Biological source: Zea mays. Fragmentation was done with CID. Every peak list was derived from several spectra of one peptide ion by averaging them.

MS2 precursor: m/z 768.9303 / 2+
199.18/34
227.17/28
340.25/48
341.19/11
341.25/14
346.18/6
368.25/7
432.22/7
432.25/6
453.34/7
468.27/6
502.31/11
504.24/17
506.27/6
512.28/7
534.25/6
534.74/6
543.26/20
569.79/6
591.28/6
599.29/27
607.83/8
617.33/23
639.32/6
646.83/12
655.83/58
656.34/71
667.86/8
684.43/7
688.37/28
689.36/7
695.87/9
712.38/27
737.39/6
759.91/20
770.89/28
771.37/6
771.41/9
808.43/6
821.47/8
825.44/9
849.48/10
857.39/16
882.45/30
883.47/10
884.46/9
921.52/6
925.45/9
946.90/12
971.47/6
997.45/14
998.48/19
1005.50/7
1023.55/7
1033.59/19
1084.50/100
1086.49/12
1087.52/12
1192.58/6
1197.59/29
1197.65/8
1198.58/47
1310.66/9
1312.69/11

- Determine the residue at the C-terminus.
  K = lysine.

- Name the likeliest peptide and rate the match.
  LLLISDGHAIYHGK
How sure: 99%

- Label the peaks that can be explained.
  1084.50 is y10, 656.34 is y12++ M+1, 655.83 is y12++, 340.25 is b3, 199.18 is a2, 882.45 is y8, 1197.59 is y11, 227.17 is b2, 688.37 is y6, 712.38 is y13++, 599.29 is y11++, 617.33 is y5, 759.91 is parent-H2O++, 1033.59 is b10, 504.24 is y4, 997.45 is y9, 646.83 is y12-H2O++, 341.19 is y3, 883.47 is y8 M+1, 849.48 is b8, 695.87 is b13++, 884.46 is y8 M+2, 1310.66 is y12, 825.44 is y7, 821.47 is a8, 453.34 is b4, 689.36 is y6 M+1, 534.74 is y10-NH3++ M+1, 808.43 is y7-NH3, 534.25 is y10-NH3++

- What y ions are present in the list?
  y3, y4, y5, y6, y7, y8, y9, y10, y11, y12 and y13.

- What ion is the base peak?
  The identity of the m/z 1084.50 peak is y10: the last 10 residues (SDGHAIYHGK), charge 1+.

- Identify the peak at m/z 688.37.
  m/z 688.37 is due to y6, that is, the last 6 residues (AIYHGK), charge 1+.